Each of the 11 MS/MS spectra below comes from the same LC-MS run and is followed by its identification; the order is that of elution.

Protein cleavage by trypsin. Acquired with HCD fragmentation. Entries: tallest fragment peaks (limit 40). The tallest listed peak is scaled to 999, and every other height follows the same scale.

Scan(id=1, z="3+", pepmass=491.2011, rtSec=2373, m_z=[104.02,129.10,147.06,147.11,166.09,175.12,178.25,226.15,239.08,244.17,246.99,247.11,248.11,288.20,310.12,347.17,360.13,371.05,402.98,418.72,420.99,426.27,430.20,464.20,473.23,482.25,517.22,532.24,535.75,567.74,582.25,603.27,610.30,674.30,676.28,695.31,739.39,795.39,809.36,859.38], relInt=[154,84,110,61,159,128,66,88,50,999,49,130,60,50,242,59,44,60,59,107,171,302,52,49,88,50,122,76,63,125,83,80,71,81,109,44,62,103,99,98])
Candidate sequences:
- C[+71.0371]YTC[+71.0371]GQAGHM[+15.9949]SR (0.90)
Assignments: a2 at 310.12; y1 at 175.12; y10 2+ at 567.74; y9 2+ at 517.22; a1 at 147.06; y8-CH4SO at 795.39; y8 at 859.38; y6 at 674.30; y5 at 603.27; y10-CH4SO 2+ at 535.75; y8 2+ at 430.20; y4-CH4SO at 482.25; int. C[+71.0371]GQ at 360.13

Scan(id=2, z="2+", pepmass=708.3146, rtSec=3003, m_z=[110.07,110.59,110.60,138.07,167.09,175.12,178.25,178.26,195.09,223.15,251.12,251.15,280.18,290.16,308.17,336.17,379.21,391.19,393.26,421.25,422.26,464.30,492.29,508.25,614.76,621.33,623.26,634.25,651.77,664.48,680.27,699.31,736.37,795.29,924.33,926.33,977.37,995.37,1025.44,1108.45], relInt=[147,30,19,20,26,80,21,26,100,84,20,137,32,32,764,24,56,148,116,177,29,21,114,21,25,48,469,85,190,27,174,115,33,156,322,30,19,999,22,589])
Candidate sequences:
- IGHLAEDC[+71.0371]DSER (0.90)
Assignments: y8 at 995.37; b3 at 308.17; y9 at 1108.45; y10 2+ at 623.26; y7 at 924.33; y11 2+ at 651.77; b4 at 421.25; y5 at 680.27; y6 at 795.29; y3 at 391.19; imm(H) at 110.07; int. HL at 251.15; a4 at 393.26; prec-H2O 2+ at 699.31; b5 at 492.29; int. GH at 195.09; int. HL-CO at 223.15; y1 at 175.12; int. GHLA at 379.21; b6 at 621.33; b7 at 736.37; a3 at 280.18; b3-H2O at 290.16; int. GH-CO at 167.09; b9 at 1025.44; a5 at 464.30

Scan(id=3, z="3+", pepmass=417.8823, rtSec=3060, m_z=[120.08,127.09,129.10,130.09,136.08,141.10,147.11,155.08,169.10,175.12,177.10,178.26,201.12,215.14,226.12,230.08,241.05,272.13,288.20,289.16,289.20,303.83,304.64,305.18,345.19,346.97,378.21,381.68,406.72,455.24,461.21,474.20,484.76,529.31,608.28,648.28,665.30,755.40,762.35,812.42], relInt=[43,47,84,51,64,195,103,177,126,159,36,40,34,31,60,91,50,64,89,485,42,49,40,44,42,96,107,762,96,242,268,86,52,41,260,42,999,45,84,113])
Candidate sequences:
- NDLPGPEEKPR (0.99)
Mods: none
Assignments: y8 2+ at 455.24; y1 at 175.12; y7 at 812.42; y6 2+ at 378.21; y7 2+ at 406.72; b2 at 230.08; y8 3+ at 303.83; y4 at 529.31
Looks chimeric with: APGFGDNR, charge 2, m/z 417.20; its peaks: b2 at 169.10; b3 at 226.12; y2 at 289.16; y4 at 461.21; y5 at 608.28; y6 at 665.30; y7 at 762.35

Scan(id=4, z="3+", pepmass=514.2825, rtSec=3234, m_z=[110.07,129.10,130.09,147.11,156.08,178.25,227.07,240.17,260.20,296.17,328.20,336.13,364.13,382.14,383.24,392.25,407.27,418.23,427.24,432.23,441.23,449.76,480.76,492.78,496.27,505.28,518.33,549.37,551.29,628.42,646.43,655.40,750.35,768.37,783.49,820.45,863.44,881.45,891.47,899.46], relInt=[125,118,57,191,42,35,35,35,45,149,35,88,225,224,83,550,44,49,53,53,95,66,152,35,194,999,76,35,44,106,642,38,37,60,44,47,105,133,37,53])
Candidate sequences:
- GAHTIAVASTDEKLK (0.90)
Mods: none
Assignments: y1 at 147.11; imm(H) at 110.07; y1-H2O at 129.10; y1-NH3 at 130.09; y7 at 820.45; y2 at 260.20; b6 at 551.29; y8 at 891.47

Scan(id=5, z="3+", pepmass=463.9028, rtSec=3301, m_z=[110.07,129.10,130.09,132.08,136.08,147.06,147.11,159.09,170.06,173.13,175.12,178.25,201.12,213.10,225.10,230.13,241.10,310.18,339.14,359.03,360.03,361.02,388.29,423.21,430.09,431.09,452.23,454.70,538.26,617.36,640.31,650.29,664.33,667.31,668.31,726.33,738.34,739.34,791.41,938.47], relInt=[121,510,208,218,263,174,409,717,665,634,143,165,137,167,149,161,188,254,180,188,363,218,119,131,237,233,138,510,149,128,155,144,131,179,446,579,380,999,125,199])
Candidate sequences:
- NSHIFC[+71.0371]NDLKK (0.90)
Assignments: y1-H2O at 129.10; y1 at 147.11; y1-NH3 at 130.09; y7 at 938.47; b3 at 339.14; b4 at 452.23; y5 at 617.36; y6 at 791.41; imm(H) at 110.07; y3 at 388.29

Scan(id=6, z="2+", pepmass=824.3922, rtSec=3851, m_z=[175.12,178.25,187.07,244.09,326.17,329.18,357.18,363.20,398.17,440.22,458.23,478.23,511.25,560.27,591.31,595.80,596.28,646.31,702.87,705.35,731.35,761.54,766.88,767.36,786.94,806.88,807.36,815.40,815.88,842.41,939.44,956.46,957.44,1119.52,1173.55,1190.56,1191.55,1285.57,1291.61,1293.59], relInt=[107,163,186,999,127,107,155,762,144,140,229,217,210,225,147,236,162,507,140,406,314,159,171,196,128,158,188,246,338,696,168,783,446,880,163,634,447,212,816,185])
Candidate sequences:
- DAGLTAYNHNIDTSR (0.99)
Mods: none
Assignments: b3 at 244.09; y9 at 1119.52; y11 at 1291.61; y8 at 956.46; y3 at 363.20; y7 at 842.41; y10 at 1190.56; y11 2+ at 646.31; y6 at 705.35; prec-NH3 2+ at 815.88; y13 2+ at 731.35; prec-H2O 2+ at 815.40; b5 at 458.23; y9 2+ at 560.27; y4 at 478.23; b12 at 1285.57; b6-H2O at 511.25; b2 at 187.07; y14 2+ at 766.88; y8-NH3 at 939.44; y10-NH3 at 1173.55; b4 at 357.18; y5 at 591.31; b5-H2O at 440.22; y1 at 175.12; a4 at 329.18

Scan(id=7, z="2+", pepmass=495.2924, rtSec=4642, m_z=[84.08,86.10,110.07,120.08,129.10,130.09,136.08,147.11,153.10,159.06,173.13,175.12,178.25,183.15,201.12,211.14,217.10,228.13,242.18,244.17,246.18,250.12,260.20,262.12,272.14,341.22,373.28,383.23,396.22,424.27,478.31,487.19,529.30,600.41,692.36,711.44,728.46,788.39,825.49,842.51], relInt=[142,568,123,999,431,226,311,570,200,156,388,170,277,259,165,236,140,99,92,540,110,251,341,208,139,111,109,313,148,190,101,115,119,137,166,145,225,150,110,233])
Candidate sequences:
- FNQNLILK (0.99)
Mods: none
Assignments: imm(F) at 120.08; y1 at 147.11; imm(L/I) at 86.10; y1-H2O at 129.10; y2 at 260.20; y7 at 842.51; y1-NH3 at 130.09; y6 at 728.46; b2 at 262.12; y6-NH3 at 711.44; imm(K-NH3) at 84.08; y5 at 600.41; b4-NH3 at 487.19; int. NLI at 341.22; y7-NH3 at 825.49; y3 at 373.28; int. NL at 228.13; y2-H2O at 242.18

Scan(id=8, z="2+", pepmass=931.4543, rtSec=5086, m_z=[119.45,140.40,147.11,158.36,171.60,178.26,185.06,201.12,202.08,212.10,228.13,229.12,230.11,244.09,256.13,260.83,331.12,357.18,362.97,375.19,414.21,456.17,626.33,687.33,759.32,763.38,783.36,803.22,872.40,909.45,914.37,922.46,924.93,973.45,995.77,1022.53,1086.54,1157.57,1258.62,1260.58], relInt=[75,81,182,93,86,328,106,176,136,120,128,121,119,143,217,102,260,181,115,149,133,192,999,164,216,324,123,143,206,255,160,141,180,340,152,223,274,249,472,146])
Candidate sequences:
- SSVTTQTALTLC[+71.0371]SM[+15.9949]GFK (0.90)
Assignments: y11 at 1258.62; y8 at 973.45; y9 at 1086.54; y8-CH4SO at 909.45; y10 at 1157.57; y9-CH4SO at 1022.53; b3-H2O at 256.13; y6 at 759.32; y7 at 872.40; y1 at 147.11; b4-H2O at 357.18; b7-H2O at 687.33; b4 at 375.19; prec-H2O 2+ at 922.46

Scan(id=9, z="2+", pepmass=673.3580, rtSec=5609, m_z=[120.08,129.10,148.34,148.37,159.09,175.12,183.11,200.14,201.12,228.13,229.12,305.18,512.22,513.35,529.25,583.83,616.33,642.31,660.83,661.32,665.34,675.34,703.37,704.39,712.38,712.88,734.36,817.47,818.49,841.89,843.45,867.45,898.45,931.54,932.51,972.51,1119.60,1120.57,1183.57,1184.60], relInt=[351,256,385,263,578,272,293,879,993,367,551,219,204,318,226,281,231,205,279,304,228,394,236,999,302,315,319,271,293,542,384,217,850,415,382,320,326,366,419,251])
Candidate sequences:
- LDWNLGQTLGTK (0.90)
Mods: none
Assignments: y7 at 704.39; a2 at 201.12; imm(W) at 159.09; b2 at 229.12; y9 at 931.54; y8 at 817.47; y1-H2O at 129.10; b4 at 529.25; y3 at 305.18; b4-NH3 at 512.22

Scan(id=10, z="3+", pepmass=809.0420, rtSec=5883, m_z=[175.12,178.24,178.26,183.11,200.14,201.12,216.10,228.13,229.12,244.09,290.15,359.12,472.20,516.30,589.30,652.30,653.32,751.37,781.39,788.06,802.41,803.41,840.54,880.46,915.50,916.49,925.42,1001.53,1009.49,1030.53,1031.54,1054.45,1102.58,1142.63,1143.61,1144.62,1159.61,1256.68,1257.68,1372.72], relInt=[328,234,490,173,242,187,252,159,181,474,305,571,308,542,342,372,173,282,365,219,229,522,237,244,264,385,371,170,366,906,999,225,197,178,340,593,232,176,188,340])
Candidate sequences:
- DSSHQILVEFSQEC[+71.0371]VSNFER (0.90)
Assignments: y5 at 652.30; y7 at 925.42; b9 at 1009.49; b7 at 781.39; y1 at 175.12; y6 at 751.37; b8 at 880.46; y8 at 1054.45

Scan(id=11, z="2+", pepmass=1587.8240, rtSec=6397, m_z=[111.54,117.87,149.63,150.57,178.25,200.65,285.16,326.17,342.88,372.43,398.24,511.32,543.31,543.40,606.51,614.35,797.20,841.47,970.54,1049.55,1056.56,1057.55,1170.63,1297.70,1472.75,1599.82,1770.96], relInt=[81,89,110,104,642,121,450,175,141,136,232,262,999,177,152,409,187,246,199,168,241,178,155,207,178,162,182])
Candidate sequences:
- GVQLLSSYVTDELGIQC[+71.0371]GALSGANLAPEVAK (0.90)
Assignments: y5 at 543.31; b3 at 285.16; y6 at 614.35; b5 at 511.32; y8 at 841.47; y11 at 1056.56; b4 at 398.24; y14 at 1297.70; int. PEV at 326.17; y16 at 1599.82